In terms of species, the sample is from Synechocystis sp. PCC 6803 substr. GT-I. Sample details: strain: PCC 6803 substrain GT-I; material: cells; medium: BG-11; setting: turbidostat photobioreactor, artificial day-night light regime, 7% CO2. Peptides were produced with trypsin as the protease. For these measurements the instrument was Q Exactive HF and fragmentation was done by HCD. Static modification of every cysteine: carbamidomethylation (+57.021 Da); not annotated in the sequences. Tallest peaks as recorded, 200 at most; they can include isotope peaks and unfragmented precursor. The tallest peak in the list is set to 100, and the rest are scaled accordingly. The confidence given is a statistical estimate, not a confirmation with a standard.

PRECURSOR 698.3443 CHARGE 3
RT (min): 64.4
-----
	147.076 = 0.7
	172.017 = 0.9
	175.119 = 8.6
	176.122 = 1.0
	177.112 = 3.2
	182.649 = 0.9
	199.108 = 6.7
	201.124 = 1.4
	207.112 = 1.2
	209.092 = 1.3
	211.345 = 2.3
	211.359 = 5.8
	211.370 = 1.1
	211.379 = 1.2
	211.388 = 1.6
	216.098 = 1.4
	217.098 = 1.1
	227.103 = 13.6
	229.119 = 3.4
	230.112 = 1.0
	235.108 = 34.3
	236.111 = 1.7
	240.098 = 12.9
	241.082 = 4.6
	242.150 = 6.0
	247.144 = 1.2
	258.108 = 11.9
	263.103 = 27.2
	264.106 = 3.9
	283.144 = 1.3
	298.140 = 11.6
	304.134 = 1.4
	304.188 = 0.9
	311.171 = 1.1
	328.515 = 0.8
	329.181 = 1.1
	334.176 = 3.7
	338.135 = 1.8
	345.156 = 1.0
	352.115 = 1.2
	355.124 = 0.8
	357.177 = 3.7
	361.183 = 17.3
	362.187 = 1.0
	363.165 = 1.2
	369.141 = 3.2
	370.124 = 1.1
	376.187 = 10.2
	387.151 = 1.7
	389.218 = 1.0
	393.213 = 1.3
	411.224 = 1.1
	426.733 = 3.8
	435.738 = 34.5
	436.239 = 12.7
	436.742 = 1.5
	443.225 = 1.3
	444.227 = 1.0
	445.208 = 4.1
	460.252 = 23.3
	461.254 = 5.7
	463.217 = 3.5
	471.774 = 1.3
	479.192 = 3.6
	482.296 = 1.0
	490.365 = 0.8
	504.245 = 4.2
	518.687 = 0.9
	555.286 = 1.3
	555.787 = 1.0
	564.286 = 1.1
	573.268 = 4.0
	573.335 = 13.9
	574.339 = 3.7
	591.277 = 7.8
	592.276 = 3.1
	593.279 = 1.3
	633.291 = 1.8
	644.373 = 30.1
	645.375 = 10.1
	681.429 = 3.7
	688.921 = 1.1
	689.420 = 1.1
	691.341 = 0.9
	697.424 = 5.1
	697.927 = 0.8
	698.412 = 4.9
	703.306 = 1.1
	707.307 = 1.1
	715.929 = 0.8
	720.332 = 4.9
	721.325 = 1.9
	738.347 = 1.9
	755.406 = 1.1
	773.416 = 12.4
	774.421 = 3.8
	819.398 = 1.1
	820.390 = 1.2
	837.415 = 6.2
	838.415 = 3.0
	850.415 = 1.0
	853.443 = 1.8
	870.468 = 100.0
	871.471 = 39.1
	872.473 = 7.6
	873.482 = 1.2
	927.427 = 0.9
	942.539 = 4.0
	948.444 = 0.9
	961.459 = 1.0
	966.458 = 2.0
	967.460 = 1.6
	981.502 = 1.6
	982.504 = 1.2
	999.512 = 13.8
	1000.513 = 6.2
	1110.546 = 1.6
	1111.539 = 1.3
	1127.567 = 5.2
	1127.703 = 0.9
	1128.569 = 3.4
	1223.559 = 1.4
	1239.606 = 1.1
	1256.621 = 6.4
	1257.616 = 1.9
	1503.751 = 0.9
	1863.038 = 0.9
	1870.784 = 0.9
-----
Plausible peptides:
* DFLQSFVEQEPEAIVGER 0.99
Modifications: none
Theoretical neutral mass: 2092.0113 Da
Mass error: -0.1 ppm
Bond coverage: 15 of 17
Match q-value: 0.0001
Protein's organism: Synechocystis sp.
Measured neutral mass: 2092.011 Da
Order not shown by the fragments: D1-F2, G16-E17
Fragment annotation: 175.12 (y1), 176.12 (y1+i), 199.11 (internal-EP-CO), 201.12 (internal-VE-CO), 209.09 (internal-EP-H2O), 216.10 (internal-QS), 227.10 (internal-EP), 229.12 (internal-VE), 230.11 (internal-EQ-CO), 235.11 (a2), 236.11 (a2+i), 240.10 (internal-EQ-H2O), 242.15 (internal-LQ), 247.14 (internal-FV), 258.11 (internal-EQ), 263.10 (b2), 264.11 (b2+i), 298.14 (internal-PEA), 311.17 (internal-LQS-H2O), 329.18 (internal-LQS), 334.18 (internal-SFV), 345.16 (internal-QSF-H2O), 357.18 (internal-VEQ), 361.18 (y3), 362.19 (y3+i), 363.17 (internal-QSF), 369.14 (internal-EQE-H2O), 376.19 (b3), 387.15 (internal-EQE), 389.22 (internal-FLQ), 411.22 (internal-PEAI), 426.73 (y8-H2O²⁺), 435.74 (y8²⁺), 436.24 (y8²⁺+i), 436.74 (y8²⁺+2i), 443.23 (y4-NH3), 460.25 (y4), 461.25 (y4+i), 463.22 (internal-SFVE), 504.25 (b4), 555.29 (y10-H2O²⁺), 555.79 (y10-H2O²⁺+i), 564.29 (y10²⁺), 573.27 (b5-H2O), 573.34 (y5), 574.34 (y5+i), 591.28 (b5), 592.28 (b5+i), 593.28 (b5+2i), 644.37 (y6), 645.38 (y6+i), 720.33 (b6-H2O), 721.33 (b6-NH3), 738.35 (b6), 755.41 (y7-H2O), 773.42 (y7), 774.42 (y7+i), 819.40 (b7-H2O), 820.39 (b7-NH3), 837.42 (b7), 838.42 (b7+i), 850.42 (y15-H2O²⁺), 853.44 (y8-NH3), 870.47 (y8), 871.47 (y8+i), 872.47 (y8+2i), 873.48 (y8+3i), 948.44 (b8-H2O), 966.46 (b8), 967.46 (b8+i), 981.50 (y9-H2O), 982.50 (y9-H2O+i), 999.51 (y9), 1000.51 (y9+i), 1110.55 (y10-NH3), 1127.57 (y10), 1128.57 (y10+i), 1223.56 (b10), 1256.62 (y11), 1257.62 (y11+i)